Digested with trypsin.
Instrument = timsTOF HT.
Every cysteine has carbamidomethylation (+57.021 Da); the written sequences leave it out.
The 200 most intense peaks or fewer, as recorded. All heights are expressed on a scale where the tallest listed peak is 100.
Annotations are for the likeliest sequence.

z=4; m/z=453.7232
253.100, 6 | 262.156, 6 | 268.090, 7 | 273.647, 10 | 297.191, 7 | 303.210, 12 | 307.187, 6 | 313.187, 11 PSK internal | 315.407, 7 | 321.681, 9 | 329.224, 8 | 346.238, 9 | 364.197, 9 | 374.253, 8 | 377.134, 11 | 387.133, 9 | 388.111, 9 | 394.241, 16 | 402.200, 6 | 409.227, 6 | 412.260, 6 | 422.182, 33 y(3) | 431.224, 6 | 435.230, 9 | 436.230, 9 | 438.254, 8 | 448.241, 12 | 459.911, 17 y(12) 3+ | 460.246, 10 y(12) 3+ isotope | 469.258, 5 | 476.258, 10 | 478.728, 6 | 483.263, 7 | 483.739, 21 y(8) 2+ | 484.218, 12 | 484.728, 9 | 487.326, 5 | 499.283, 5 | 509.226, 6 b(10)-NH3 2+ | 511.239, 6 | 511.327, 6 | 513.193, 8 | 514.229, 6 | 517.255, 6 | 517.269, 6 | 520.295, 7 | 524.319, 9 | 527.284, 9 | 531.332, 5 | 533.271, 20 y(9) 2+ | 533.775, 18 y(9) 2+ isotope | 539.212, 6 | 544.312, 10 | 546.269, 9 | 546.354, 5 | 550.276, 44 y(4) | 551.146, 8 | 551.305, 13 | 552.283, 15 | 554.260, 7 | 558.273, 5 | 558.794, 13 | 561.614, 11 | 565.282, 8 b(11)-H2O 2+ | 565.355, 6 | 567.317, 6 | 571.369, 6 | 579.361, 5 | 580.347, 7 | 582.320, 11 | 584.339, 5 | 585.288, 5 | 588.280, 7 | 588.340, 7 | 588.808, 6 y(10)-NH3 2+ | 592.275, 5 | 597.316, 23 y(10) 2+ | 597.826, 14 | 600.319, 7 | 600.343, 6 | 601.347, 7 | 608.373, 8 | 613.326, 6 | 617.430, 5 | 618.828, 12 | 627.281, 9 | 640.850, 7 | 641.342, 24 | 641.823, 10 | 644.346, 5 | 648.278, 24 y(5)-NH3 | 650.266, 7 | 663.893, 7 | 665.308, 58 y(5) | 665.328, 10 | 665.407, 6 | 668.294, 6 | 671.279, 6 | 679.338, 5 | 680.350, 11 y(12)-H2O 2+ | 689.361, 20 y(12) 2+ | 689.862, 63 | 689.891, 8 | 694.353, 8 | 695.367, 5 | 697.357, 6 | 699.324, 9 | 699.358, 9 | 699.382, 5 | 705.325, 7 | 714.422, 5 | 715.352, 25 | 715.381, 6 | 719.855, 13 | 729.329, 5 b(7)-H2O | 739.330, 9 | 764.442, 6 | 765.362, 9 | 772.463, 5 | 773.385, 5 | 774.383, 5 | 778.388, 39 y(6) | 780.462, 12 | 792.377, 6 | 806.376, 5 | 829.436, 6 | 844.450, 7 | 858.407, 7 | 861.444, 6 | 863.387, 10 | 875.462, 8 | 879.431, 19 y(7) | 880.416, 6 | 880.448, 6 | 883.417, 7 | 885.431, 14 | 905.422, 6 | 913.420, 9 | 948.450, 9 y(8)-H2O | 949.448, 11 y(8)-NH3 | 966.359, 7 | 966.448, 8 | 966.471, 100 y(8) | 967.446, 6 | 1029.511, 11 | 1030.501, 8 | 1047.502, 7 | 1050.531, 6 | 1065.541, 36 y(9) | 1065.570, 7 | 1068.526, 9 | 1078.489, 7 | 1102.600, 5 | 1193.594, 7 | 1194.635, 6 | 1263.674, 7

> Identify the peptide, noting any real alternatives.
MSTDPSKVSTIDKCSR
Certainty: firm
Lower-ranked matches: n/a

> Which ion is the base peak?
m/z 966.471 = y(8); the last 8 residues (STIDKCSR), charge 1+.

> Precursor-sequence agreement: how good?
The m/z should be 453.7211 in theory, so the error is +4.6 ppm.

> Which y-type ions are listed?
y3, y4, y5, y6, y7, y8, y9, y10 and y12.

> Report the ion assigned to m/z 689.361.
It is y(12) 2+ at m/z 689.361: the last 12 residues (PSKVSTIDKCSR), charge 2+.